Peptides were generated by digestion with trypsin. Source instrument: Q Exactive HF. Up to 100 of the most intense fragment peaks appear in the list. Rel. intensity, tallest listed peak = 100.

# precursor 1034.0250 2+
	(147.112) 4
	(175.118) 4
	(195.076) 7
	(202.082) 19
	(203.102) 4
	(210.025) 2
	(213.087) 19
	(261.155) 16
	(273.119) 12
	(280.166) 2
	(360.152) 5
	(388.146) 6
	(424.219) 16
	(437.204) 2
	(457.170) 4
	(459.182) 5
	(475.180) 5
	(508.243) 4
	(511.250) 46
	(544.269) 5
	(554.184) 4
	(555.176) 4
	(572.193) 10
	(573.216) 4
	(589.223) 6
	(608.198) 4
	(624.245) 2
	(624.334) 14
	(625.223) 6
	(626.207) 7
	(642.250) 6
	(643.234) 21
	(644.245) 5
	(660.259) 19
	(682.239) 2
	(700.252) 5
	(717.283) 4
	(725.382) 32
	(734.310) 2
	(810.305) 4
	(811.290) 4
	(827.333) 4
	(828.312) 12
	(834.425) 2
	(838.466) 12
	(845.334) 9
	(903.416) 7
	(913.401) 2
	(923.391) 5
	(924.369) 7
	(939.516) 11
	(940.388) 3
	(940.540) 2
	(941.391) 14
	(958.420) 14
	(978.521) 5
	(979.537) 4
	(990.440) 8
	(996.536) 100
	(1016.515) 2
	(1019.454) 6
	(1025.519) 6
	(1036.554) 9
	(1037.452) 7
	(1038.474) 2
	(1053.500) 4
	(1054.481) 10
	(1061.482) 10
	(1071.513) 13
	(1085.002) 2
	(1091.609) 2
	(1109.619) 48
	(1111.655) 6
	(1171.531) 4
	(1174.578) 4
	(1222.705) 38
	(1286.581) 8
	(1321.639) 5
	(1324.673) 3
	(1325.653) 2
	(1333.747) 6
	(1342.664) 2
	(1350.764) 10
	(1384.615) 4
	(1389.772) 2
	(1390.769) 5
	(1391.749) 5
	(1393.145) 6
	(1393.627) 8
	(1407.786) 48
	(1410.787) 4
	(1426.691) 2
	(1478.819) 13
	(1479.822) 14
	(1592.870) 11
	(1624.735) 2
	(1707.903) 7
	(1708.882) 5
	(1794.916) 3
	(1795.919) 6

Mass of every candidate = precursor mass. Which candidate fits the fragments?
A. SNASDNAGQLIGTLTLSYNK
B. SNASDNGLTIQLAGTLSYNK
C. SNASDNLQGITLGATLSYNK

Answer A: SNASDNAGQLIGTLTLSYNK.

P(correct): 0.99
Peaks accounted for: [(147.112, "y1"), (202.082, "b2"), (261.155, "y2"), (273.119, "b3"), (360.152, "b4"), (388.146, "int NASD"), (424.219, "y3"), (457.170, "b5-H2O"), (475.180, "b5"), (511.250, "y4"), (572.193, "b6-NH3"), (589.223, "b6"), (624.334, "y5"), (642.250, "b7-H2O"), (643.234, "b7-NH3"), (660.259, "b7"), (700.252, "b8-NH3"), (717.283, "b8"), (725.382, "y6"), (827.333, "b9-H2O"), (828.312, "b9-NH3"), (838.466, "y7"), (845.334, "b9"), (939.516, "y8"), (941.391, "b10-NH3"), (958.420, "b10"), (978.521, "y9-H2O"), (996.536, "y9"), (1025.519, "precursor-NH3++"), (1053.500, "b11-H2O"), (1054.481, "b11-NH3"), (1071.513, "b11"), (1091.609, "y10-H2O"), (1109.619, "y10"), (1222.705, "y11"), (1333.747, "y12-NH3"), (1342.664, "b14"), (1350.764, "y12"), (1389.772, "y13-H2O"), (1390.769, "y13-NH3"), (1407.786, "y13"), (1426.691, "b15-NH3"), (1478.819, "y14"), (1479.822, "y14 isotope"), (1592.870, "y15"), (1707.903, "y16"), (1794.916, "y17"), (1795.919, "y17 isotope")]